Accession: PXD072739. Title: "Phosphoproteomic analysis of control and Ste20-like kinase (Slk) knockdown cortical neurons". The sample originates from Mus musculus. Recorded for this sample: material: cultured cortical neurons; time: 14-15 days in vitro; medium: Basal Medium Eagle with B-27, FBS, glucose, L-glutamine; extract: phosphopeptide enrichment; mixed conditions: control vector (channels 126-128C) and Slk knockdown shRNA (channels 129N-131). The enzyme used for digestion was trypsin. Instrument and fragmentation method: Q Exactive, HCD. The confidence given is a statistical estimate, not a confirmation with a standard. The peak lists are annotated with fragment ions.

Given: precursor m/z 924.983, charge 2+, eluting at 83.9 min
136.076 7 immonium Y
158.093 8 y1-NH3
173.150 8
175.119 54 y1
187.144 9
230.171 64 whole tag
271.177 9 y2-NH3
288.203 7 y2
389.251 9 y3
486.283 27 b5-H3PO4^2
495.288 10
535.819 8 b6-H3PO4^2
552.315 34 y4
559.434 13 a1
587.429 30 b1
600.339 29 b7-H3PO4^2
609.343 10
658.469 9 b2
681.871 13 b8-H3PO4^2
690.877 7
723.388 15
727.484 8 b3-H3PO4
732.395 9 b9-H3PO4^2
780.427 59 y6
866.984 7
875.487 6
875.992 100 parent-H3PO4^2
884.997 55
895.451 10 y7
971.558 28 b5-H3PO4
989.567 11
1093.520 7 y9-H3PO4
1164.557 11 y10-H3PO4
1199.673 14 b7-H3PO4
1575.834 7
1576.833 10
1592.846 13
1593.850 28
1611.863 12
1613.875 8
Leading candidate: [TMT6plex]-K[TMT6plex]AS[Phospho]EDVEYTLR (very high)
Intensity explained: 72% | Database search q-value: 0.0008 | Protein: Proton myo-inositol cotransporter (Slc2a13, Q3UHK1) | Residues: 4-14 | Neutral mass: 1847.951 Da